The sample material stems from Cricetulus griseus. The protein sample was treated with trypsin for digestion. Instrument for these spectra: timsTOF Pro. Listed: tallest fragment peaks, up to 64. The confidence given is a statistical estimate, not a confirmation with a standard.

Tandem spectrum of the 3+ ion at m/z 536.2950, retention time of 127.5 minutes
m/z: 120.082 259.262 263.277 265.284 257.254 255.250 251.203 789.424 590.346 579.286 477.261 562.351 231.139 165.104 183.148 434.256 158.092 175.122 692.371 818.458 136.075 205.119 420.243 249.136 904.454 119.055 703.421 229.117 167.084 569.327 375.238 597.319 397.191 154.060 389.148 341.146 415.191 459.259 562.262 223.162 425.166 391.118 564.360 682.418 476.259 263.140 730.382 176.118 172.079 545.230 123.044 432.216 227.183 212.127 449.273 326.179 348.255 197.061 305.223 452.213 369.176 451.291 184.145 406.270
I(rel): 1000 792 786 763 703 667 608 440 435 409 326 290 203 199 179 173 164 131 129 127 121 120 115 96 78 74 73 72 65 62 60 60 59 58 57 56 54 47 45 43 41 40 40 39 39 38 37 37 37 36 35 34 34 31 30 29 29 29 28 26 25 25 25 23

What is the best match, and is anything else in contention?
[+304.2071]-DGLIDPIFQER (very high, 99%)

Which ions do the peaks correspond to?
120.082 Imm-F, 158.092 y1-NH3, 175.122 y1, 415.191 y3-NH3, 420.243 b1, 432.216 y3, 449.273 a2, 459.259 b2-H2O, 477.261 b2, 562.262 y4-NH3, 562.351 a3, 579.286 y4, 590.346 b3, 692.371 y5, 703.421 b4, 789.424 y6, 818.458 b5, 904.454 y7

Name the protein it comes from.
Alpha-L-fucosidase (Fuca1, G3HMV7), residues 340 to 350.

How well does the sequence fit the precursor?
Against the calculated m/z of 536.2968, the error is -3.4 ppm.

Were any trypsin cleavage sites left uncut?
None were missed.

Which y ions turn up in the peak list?
y1, y3, y4, y5, y6 and y7.